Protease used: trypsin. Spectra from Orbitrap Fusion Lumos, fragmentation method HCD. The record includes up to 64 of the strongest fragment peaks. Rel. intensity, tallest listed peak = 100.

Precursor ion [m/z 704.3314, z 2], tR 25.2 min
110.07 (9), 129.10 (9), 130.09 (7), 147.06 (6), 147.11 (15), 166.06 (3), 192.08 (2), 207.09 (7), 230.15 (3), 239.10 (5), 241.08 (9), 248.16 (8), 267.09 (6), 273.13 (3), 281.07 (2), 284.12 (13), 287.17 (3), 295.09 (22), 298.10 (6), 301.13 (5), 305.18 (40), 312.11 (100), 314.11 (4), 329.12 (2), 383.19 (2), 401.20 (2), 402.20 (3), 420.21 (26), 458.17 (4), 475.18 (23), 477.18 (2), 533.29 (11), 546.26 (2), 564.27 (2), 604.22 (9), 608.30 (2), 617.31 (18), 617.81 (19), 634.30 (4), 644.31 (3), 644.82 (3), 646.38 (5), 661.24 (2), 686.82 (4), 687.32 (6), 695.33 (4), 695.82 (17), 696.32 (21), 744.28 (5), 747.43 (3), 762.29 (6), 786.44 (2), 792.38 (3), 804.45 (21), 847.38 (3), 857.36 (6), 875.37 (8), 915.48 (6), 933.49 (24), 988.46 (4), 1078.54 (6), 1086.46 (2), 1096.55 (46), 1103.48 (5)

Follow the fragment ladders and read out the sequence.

The precursor sits at m/z 704.3314 with charge 2+, so the neutral mass is 1406.648 Da.

y ladder as read from the C-terminus, with water plus a proton (19.018) as the base:
y1 147.11: +128.09 = K
y2 248.16: +101.05 = T
y3 305.18: +57.02 = G
y4 420.21: +115.03 = D
y5 533.29: +113.08 = L/I
y6 646.38: +113.09 = L/I
y7 747.43: +101.05 = T
y8 804.45: +57.02 = G
y9 933.49: +129.04 = E
y10 1096.55: +163.06 = Y
Gap from the last y ion to MH+: 311.11 = a stretch of undetermined residues

b ions, from the N-terminus, starting at a proton (1.007):
b(n) 312.11: +311.10 = a stretch of undetermined residues
b(n) 475.18: +163.07 = Y
b(n) 604.22: +129.04 = E
b(n) 661.24: +57.02 = G
b(n) 762.29: +101.05 = T
b(n) 875.37: +113.08 = L/I
b(n) 988.46: +113.09 = L/I
b(n) 1103.48: +115.02 = D
Going from the last b ion to the whole peptide (MH+ minus water): 286.16 = a stretch of undetermined residues

Partial sequence: {311.10}YEGTLLDGTK. L = Leu or Ile.

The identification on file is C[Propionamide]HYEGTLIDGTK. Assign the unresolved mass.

- C[Propionamide]H: calculated 311.105, observed 311.10
Whole peptide: calculated 1406.650 Da, measured 1406.648.

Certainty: good, 90%
Annotation: 147.11 is y1 +K; 248.16 is y2 +T; 305.18 is y3 +G; 420.21 is y4 +D; 533.29 is y5 +I; 646.38 is y6 +L; 747.43 is y7 +T; 804.45 is y8 +G; 933.49 is y9 +E; 1096.55 is y10 +Y; 617.31 is y11++ +H; 312.11 is b2 +C[Propionamide]H; 475.18 is b3 +Y; 604.22 is b4 +E; 661.24 is b5 +G; 762.29 is b6 +T; 875.37 is b7 +L; 988.46 is b8 +I; 1103.48 is b9 +D; 129.10 is y1-H2O; 130.09 is y1-NH3; 230.15 is y2-H2O; 287.17 is y3-H2O; 402.20 is y4-H2O; 786.44 is y8-H2O; 915.48 is y9-H2O; 1078.54 is y10-H2O; 608.30 is y11-H2O++; 744.28 is b6-H2O; 857.36 is b7-H2O; 147.06 is a1; 284.12 is a2; 847.38 is a7; 695.33 is precursor-H2O++; 695.82 is precursor-NH3++; 273.13 is int HY-CO; 301.13 is int HY; 401.20 is int EGTL; 110.07 is imm H; 617.81 is y11++ iso1; 696.32 is precursor-NH3++ iso1